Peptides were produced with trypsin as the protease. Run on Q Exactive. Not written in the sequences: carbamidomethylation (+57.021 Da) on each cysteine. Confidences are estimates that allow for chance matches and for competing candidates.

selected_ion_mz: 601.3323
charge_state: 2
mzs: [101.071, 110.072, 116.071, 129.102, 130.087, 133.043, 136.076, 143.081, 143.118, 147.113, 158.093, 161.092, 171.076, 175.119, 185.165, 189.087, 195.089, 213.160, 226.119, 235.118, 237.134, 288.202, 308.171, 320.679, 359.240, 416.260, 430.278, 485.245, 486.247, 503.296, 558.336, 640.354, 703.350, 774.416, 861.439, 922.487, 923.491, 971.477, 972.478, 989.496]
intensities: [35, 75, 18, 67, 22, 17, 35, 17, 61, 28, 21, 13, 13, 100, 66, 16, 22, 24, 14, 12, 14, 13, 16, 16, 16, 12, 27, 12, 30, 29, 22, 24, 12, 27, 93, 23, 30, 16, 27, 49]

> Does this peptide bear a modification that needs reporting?
The answer is no.

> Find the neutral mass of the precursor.
1200.650 Da, obtained as 2 × (m/z − 1.00728).

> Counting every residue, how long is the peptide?
Its length is 11 residues.

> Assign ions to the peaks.
Imm-Q at 101.071, internal AA at 143.081, y(1)-17 at 158.093, y(1) at 175.119, a(2) at 185.165, b(2) at 213.160, y(2) at 288.202, y(3) at 359.240, y(4) at 430.278, y(9)-18^2 at 486.247, y(5) at 558.336, y(7) at 774.416, y(8) at 861.439, y(9)-17 at 972.478, y(9) at 989.496

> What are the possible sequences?
* VLQSSEQAAIR	99%

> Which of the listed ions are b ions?
b2.

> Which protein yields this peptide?
Pre-mRNA-splicing factor cef-1 (cef-1, Q7SAF6), residues 724 to 734.